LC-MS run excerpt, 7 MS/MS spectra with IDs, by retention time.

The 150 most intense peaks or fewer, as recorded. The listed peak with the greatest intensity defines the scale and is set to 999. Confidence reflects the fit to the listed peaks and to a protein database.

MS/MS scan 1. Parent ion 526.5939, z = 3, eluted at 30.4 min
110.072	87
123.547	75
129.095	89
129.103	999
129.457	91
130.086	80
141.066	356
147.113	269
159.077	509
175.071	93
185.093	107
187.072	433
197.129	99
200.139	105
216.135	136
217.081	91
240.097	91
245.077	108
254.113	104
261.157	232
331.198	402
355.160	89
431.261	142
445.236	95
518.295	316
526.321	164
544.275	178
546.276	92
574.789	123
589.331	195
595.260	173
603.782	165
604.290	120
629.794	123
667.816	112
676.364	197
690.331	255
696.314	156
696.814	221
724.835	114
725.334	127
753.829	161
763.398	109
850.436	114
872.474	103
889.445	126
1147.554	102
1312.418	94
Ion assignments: y1-H2O 129.103, y5 518.295, y1 147.113, y2 261.157, y7 676.364, y6 589.331, b5 544.275, y4 431.261, b2 216.135, y9 850.436, y8 763.398, y1-NH3 130.086
Assignment: SKEQAPSSSSASGLNK, 90%
Molecular formula: C63H108N20O27
Precursor error: -6.0 ppm
Share of listed intensity explained: 35%
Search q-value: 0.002
Precursor neutral mass: 1576.760 Da

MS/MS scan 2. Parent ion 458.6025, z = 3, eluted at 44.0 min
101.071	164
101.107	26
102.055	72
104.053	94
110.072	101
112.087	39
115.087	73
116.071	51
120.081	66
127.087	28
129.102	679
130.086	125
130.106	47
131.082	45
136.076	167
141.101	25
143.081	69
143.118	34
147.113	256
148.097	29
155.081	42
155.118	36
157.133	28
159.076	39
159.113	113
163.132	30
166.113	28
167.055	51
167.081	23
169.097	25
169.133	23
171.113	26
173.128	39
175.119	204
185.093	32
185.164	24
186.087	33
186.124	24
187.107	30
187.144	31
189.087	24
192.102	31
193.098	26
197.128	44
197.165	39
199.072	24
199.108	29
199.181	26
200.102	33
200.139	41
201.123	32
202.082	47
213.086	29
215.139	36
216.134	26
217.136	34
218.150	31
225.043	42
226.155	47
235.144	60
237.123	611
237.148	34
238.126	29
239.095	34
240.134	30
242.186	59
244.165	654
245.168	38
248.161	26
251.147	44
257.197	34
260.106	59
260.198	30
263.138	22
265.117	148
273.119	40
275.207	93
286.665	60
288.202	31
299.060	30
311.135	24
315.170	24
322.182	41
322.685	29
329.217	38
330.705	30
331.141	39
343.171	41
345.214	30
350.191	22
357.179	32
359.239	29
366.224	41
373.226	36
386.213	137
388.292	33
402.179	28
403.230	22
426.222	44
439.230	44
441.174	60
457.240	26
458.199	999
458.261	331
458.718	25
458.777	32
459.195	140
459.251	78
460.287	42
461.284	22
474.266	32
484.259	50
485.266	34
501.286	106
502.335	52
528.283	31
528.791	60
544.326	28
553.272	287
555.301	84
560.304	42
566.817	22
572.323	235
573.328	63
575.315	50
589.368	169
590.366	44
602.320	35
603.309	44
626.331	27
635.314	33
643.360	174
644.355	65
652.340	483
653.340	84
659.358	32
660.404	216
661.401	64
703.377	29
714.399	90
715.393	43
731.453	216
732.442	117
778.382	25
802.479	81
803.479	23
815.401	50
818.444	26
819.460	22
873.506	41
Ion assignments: y1-H2O 129.102, y1 147.113, b5 572.323, y6 660.404, b6 643.360, y5 589.368, Q immonium 101.071, y1-NH3 130.086, b4 501.286, M immonium 104.053, y2 275.207, b7 714.399, b5-NH3 555.301, y8 802.479, y6 isotope 661.401, b5 isotope 573.328, b5^2+ 286.665, b2 242.186, y4 502.335, b4-NH3 484.259, y1-H2O isotope 130.106, y5 isotope 590.366, b4^2+ 251.147, y7^2+ 366.224, b6^2+ 322.182, internal ASN 273.119, internal MQA 331.141, b3 373.226, y2-H2O 257.197, b4-NH3 isotope 485.266, y3 388.292, y6^2+ 330.705, b6^2+ isotope 322.685, a5 544.326, internal MQAA 402.179, b6-NH3 626.331, a1 101.107, y8 isotope 803.479, y11^2+ 566.817
Assignment: KIMQAAAASNLKK, 99%
Molecular formula: C59H108N18O17S
Precursor error: -0.3 ppm
Share of listed intensity explained: 30%
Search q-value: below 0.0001
Precursor neutral mass: 1372.786 Da
Looks chimeric with: TYVNTYR (2+, m/z 458.73): y1 175.119, b2 265.117, y3 439.230, y4 553.272, y5 652.340, y6 815.401

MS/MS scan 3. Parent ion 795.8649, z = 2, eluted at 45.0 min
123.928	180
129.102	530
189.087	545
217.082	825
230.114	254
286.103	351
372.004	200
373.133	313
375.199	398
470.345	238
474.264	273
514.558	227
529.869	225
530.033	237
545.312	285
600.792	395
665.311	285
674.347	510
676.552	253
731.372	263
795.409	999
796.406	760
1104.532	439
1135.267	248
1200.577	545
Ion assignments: b2 217.082, y11 1200.577, a2 189.087, y1-H2O 129.102, y6 674.347, y3 375.199, y11^2+ 600.792, b3-H2O 286.103, b4-H2O 373.133, y5 545.312, y4 474.264
Assignment: SESSPSENVEAVNNK, 90%
Molecular formula: C63H103N19O29
Precursor error: -1.0 ppm
Share of listed intensity explained: 51%
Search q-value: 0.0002
Precursor neutral mass: 1589.715 Da

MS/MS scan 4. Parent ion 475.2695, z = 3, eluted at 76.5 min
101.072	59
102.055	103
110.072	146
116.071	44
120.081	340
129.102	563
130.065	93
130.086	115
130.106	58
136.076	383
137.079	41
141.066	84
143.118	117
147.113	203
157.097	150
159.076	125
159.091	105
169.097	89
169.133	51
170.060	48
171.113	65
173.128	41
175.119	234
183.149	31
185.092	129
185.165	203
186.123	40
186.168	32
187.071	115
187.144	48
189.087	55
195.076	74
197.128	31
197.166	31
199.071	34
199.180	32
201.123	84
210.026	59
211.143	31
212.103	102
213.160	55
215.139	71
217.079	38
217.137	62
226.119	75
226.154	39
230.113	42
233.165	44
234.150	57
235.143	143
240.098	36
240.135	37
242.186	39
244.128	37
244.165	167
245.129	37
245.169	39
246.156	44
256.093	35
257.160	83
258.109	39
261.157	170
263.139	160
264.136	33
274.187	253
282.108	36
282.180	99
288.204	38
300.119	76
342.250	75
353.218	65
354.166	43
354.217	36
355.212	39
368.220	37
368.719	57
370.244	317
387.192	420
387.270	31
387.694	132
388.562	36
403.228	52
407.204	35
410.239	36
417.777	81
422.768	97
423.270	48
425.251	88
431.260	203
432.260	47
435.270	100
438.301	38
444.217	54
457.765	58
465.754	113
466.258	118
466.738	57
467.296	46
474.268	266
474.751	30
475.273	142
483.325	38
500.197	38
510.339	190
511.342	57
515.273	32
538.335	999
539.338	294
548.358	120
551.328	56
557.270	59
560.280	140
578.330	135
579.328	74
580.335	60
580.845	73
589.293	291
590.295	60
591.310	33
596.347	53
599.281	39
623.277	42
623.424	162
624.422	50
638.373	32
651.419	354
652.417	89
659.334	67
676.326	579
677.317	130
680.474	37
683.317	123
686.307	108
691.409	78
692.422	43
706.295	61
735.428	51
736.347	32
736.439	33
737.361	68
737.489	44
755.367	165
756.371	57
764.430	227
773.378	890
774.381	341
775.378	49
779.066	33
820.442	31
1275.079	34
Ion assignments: b6 538.335, y7 773.378, y6 676.326, y7^2+ 387.192, b7 651.419, y7 isotope 774.381, b3-H2O^2+ 120.081, b4 370.244, b6 isotope 539.338, y5 589.293, y2 274.187, y1 175.119, a6 510.339, b6-NH3^2+ 261.157, y7-H2O 755.367, a7 623.424, internal PS-CO 157.097, y7^2+ isotope 387.694, internal PS 185.092, internal DA-CO 159.076, internal DA 187.071, E immonium 102.055, internal AIP 282.180, b2-NH3 169.097, b7 isotope 652.417, b3 257.160, internal PSD 300.119, a4 342.250, b4-NH3 353.218, y5 isotope 590.295, y7-H2O isotope 756.371, a6 isotope 511.342, b5^2+ 234.150, y3 403.228, y7 2nd isotope 775.378, b5 467.296, b2 186.123, internal PSDAE 500.197, b3-NH3 240.135, internal PSD-H2O 282.108, internal IP 211.143, internal IP-CO 183.149
Assignment: KGAIPALPSDAEVR, 99%
Molecular formula: C62H106N18O20
Precursor error: +2.5 ppm
Share of listed intensity explained: 49%
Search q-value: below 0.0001
Organism: Arabidopsis thaliana
Precursor neutral mass: 1422.787 Da

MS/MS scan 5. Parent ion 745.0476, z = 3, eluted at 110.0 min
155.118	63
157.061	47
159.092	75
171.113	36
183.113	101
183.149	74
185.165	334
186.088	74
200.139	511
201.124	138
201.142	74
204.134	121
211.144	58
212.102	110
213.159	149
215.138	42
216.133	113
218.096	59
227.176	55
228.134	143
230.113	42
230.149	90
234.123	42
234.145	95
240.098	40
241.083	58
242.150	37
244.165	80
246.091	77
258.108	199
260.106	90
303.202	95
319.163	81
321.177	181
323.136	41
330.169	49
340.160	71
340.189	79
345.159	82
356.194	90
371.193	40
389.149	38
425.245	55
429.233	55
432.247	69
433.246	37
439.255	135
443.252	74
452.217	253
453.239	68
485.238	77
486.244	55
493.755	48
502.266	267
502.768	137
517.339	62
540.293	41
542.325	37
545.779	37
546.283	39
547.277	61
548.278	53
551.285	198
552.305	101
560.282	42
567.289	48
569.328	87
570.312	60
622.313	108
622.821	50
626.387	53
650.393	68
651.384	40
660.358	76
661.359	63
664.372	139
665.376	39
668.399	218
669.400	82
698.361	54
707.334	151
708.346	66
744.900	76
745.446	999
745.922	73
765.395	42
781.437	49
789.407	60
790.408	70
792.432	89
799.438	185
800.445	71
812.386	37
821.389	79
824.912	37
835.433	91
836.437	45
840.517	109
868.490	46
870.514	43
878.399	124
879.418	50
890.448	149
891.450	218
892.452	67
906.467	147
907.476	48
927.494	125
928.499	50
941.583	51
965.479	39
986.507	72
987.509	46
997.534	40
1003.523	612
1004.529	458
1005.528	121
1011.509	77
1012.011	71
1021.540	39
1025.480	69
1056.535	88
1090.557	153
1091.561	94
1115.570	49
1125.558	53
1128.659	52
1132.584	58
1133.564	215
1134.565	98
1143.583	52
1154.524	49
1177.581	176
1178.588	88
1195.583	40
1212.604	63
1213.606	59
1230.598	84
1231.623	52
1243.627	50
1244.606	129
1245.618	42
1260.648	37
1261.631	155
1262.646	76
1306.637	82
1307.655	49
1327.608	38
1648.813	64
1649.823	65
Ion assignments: y9 1003.523, y9 isotope 1004.529, y9^2+ 502.266, y4 452.217, b16^2+ 891.450, b6 668.399, y5 551.285, b7 799.438, y3 321.177, y11 1177.581, y10 1090.557, y8 906.467, y6 664.372, y9^2+ isotope 502.768, internal PLEV 439.255, b8 927.494, y9 2nd isotope 1005.528, y2-H2O 216.133, b5-NH3 552.305, y2 234.145, y10 isotope 1091.561, b2 230.149, y7 792.432, b9 1056.535, y11 isotope 1178.588, b5 569.328, b11 1230.598, b6 isotope 669.400, y12 1306.637, y9-NH3 986.507, internal PNQ 340.160, b7 isotope 800.445, b6-H2O 650.393, b11-H2O 1212.604, y4-NH3^2+ 218.096, b11-H2O isotope 1213.606, b10-H2O 1125.558, b10 1143.583, b8 isotope 928.499, b7-H2O 781.437, a10 1115.570, y9-NH3^2+ 493.755, y8 isotope 907.476, y9-NH3 isotope 987.509, y10^2+ isotope 546.283, y6 isotope 665.376, internal MQE 389.149, y10^2+ 545.779
Assignment: KTPLEVMQESSPNQLVMSSK, 99%
Molecular formula: C94H161N25O33S2
Precursor error: +3.6 ppm
Share of listed intensity explained: 40%
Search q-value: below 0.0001
Precursor neutral mass: 2232.121 Da
Looks chimeric with: NIQELTELDIDGK (2+, m/z 744.38): y2 204.134, b2 228.134, y3 319.163, b3 356.194, y4 432.247, b4 485.238, y6 660.358, y8 890.448

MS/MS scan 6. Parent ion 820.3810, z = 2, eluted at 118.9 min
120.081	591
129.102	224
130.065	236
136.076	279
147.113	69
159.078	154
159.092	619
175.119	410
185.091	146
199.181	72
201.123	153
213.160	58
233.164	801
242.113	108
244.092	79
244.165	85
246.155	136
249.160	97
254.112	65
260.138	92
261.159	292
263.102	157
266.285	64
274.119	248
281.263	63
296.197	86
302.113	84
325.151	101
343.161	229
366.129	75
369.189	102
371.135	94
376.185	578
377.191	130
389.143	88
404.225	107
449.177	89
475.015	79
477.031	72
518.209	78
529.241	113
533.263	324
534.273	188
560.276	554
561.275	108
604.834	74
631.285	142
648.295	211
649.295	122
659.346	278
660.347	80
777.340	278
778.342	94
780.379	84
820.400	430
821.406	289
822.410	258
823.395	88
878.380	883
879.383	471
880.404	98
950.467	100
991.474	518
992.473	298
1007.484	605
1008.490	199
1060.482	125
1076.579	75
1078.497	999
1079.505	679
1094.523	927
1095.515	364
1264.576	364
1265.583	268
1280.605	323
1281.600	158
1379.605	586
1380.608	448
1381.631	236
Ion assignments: y9 1078.497, y7 878.380, a2 233.164, y9 isotope 1079.505, W immonium 159.092, F immonium 120.081, y11 1379.605, b3 376.185, y8 991.474, y7 isotope 879.383, y11 isotope 1380.608, y1 175.119, y10 1264.576, y4 533.263, y8 isotope 992.473, b2 261.159, y6 777.340, y10 isotope 1265.583, internal WS 274.119, y5 648.295, internal FD 263.102, internal SL 201.123, b5-H2O 631.285, b3 isotope 377.191, y9-H2O 1060.482, y5 isotope 649.295, y3 404.225, y6 isotope 778.342, internal DWS-H2O 371.135, internal DWS 389.143, internal DW 302.113
Assignment: IFDWSLTEDETQR, 99%
Molecular formula: C72H106N18O26
Precursor error: -3.1 ppm
Share of listed intensity explained: 57%
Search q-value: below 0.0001
Precursor neutral mass: 1638.747 Da

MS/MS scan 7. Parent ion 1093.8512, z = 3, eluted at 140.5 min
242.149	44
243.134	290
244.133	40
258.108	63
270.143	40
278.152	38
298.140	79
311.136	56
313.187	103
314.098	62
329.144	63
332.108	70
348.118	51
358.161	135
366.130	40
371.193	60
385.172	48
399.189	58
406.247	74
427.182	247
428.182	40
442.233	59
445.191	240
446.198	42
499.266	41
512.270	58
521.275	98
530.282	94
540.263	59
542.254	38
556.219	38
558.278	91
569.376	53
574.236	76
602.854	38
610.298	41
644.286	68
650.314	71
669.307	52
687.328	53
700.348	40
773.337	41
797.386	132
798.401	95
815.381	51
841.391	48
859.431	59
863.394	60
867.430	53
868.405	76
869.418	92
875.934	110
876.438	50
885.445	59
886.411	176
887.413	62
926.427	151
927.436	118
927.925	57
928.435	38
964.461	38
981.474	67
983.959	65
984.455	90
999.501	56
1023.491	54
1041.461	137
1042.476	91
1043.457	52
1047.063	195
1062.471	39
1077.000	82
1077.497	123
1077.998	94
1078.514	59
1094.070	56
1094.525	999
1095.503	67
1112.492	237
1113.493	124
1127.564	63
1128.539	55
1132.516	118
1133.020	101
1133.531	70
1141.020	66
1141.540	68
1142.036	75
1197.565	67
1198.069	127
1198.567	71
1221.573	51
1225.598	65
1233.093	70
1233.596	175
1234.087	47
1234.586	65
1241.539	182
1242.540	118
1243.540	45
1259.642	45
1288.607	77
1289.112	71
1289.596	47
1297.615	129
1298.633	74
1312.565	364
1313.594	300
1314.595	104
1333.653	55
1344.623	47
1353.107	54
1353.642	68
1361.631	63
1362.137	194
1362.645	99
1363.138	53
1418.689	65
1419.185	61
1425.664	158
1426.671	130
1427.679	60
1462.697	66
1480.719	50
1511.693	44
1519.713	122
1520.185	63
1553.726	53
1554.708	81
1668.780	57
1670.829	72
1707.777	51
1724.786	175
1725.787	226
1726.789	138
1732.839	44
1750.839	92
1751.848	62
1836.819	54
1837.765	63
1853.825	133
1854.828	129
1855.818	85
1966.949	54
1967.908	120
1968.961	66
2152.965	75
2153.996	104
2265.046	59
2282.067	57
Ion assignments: y11 1312.565, b2 243.134, b4-H2O 427.182, b4 445.191, y9 1112.492, y15 isotope 1725.787, y23^2+ isotope 1362.137, y10 1241.539, b8 886.411, y21^2+ isotope 1233.596, y15 1724.786, y12 1425.664, y7 926.427, y15 2nd isotope 1726.789, y8 1041.461, b3 358.161, y16 1853.825, y6 797.386, y12 isotope 1426.671, y16 isotope 1854.828, y20^2+ isotope 1198.069, y9 isotope 1113.493, y18^2+ isotope 1077.497, y10 isotope 1242.540, y7 isotope 927.436, y19-NH3^2+ 1132.516, internal QAI 313.187, y19-NH3^2+ isotope 1133.020, y23^2+ 2nd isotope 1362.645, y4 521.275, y18^2+ 2nd isotope 1077.998, a5 530.282, b5 558.278, y17^2+ isotope 984.455, y16 2nd isotope 1855.818, y18^2+ 1077.000, y22-NH3^2+ 1288.607, b8-H2O 868.405, y18 2152.965, y3 406.247, y20^2+ 2nd isotope 1198.567, y22-NH3^2+ isotope 1289.112, y5 650.314, y19-NH3^2+ 2nd isotope 1133.531, y21^2+ 1233.093, internal EDS 332.108, b9-H2O 981.474, y20^2+ 1197.565, y19^2+ 1141.020, y17^2+ 983.959, y21^2+ 3rd isotope 1234.586, b10 1127.564, y23^2+ 1361.631, internal EQA 329.144, internal EQ 258.108, b8 isotope 887.413, internal EDS-H2O 314.098, internal IEQ 371.193, y12 2nd isotope 1427.679, internal IEQA 442.233, b5-H2O 540.263, b9 999.501, internal EQA-H2O 311.136, y16-NH3 1836.819, y23-NH3^2+ 1353.107, b6 687.328, y23^2+ 3rd isotope 1363.138, y13 1553.726, b6-H2O 669.307, y15-NH3 1707.777, b7 815.381, y21^2+ 2nd isotope 1234.087, y10 2nd isotope 1243.540, internal IQ 242.149, b4 isotope 446.198, internal AIQW 499.266, b4-H2O isotope 428.182, y7 2nd isotope 928.435, y2 278.152
Assignment: IEDSIEQAIQWLEGNQLAEADEFEDKMK, 99%
Molecular formula: C142H219N35O52S
Precursor error: +0.9 ppm
Share of listed intensity explained: 58%
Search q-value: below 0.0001
Precursor neutral mass: 3278.532 Da

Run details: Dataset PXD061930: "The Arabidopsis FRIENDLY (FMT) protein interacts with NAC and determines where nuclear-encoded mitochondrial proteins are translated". Sample species: Arabidopsis thaliana. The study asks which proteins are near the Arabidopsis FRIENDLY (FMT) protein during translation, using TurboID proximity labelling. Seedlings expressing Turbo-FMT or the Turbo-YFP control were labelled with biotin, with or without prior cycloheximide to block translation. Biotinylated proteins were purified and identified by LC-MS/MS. Experimental condition: material: seedlings; time: 8 days growth, 6 h biotin labelling; medium: liquid medium; extract: streptavidin-purified biotinylated proteins, on-bead trypsin digest. Peptides were generated by digestion with trypsin. Instrument for these spectra: Q Exactive Plus.